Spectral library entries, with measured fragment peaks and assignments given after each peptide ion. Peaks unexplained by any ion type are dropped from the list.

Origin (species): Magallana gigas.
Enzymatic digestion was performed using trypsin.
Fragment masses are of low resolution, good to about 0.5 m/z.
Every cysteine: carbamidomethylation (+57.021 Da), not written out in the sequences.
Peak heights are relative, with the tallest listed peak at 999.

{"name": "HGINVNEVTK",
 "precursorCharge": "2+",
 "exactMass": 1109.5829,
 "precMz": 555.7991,
 "peakList": [[195.12,237,"b2"],[248.29,223,"y2"],[290.30,228,"b3-H2O"],[521.31,260,"b5"],[590.36,209,"y5"],[635.37,534,"b6"],[636.35,264,"b6 M+1"],[764.41,407,"b7"],[803.48,571,"y7"],[804.62,203,"y7 M+1"],[863.44,591,"b8"],[864.44,172,"b8 M+1"],[916.52,512,"y8"],[964.46,290,"b9"],[973.54,999,"y9"],[974.52,247,"y9 M+1"]]}
ID confidence: 99%

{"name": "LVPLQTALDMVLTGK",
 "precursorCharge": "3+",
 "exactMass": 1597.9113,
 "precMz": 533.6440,
 "peakList": [[185.19,55,"a2"],[204.23,21,"y2"],[213.16,108,"b2"],[305.29,107,"y3"],[353.41,56,"b7-H2O(2+)"],[362.41,33,"b7(2+)"],[418.53,144,"b8(2+) or y4"],[438.93,60,"y8(2+)"],[467.41,20,"b9-H2O(2+)"],[476.34,31,"b9(2+)"],[517.33,67,"y5"],[518.36,18,"y5 M+1"],[524.96,62,"y10(2+)"],[551.37,30,"b5"],[591.52,109,"b11(2+)"],[648.19,222,"b12(2+)"],[652.44,21,"b6"],[685.16,248,"y13-H2O(2+)"],[694.14,999,"y13(2+)"],[698.64,82,"b13(2+)"],[723.46,76,"b7"],[724.53,25,"b7 M+1"],[763.44,105,"y7"],[764.45,30,"y7 M+1"],[836.49,15,"b8"],[876.50,78,"y8"],[877.49,30,"y8 M+1"],[951.59,32,"b9"],[1082.57,20,"b10"],[1181.66,15,"b11"],[1182.69,14,"b11 M+1"]]}
ID confidence: 99%

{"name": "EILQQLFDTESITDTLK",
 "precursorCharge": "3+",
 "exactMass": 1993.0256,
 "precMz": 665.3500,
 "peakList": [[476.29,464,"y4"],[477.32,181,"y4 M+1"],[504.39,164,"y9(2+)"],[544.91,308,"b9(2+)"],[577.31,930,"y5"],[578.49,376,"y5 M+1"],[600.49,739,"b10-H2O(2+)"],[609.43,297,"b10(2+)"],[612.32,133,"b5"],[635.49,351,"y11(2+)"],[690.43,360,"y6"],[700.49,536,"b12-H2O(2+)"],[725.49,330,"b6"],[726.41,148,"b6 M+1"],[746.99,519,"y13-H2O(2+)"],[759.75,519,"b13(2+)"],[777.42,999,"y7"],[778.39,368,"y7 M+1"],[811.01,318,"y14-H2O(2+)"],[817.40,127,"b14(2+)"],[872.48,265,"b7"],[873.48,145,"b7 M+1"],[876.68,129,"y15(2+)"],[987.43,152,"b8"],[1286.61,156,"b11-H2O"]]}
ID confidence: 99%

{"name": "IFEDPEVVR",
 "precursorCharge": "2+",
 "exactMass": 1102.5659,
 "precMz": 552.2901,
 "peakList": [[233.20,240,"a2"],[261.18,328,"b2"],[274.25,33,"y2"],[390.26,84,"b3"],[495.65,96,"y8(2+)"],[505.25,222,"b4"],[506.26,48,"b4 M+1"],[543.27,269,"precursor-H2O(2+)"],[599.36,383,"y5"],[600.36,98,"y5 M+1"],[714.36,296,"y6"],[715.37,94,"y6 M+1"],[802.41,32,"a7"],[825.38,128,"y7-H2O"],[843.39,999,"y7"],[844.38,315,"y7 M+1"],[929.59,30,"b8"],[990.45,71,"y8"],[991.41,38,"y8 M+1"]]}
ID confidence: 99%

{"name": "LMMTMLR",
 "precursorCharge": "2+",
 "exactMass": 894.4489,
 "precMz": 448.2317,
 "peakList": [[175.12,34,"y1"],[217.20,218,"a2"],[245.19,215,"b2"],[288.31,27,"y2"],[376.32,42,"b3"],[419.33,39,"y3"],[439.15,342,"precursor-H2O(2+)"],[520.30,175,"y4"],[590.30,33,"b5-H2O"],[591.41,16,"b5-H2O M+1"],[608.25,17,"b5"],[633.34,68,"y5-H2O"],[651.33,999,"y5"],[703.34,23,"b6-H2O"],[782.36,43,"y6"]]}
ID confidence: 99%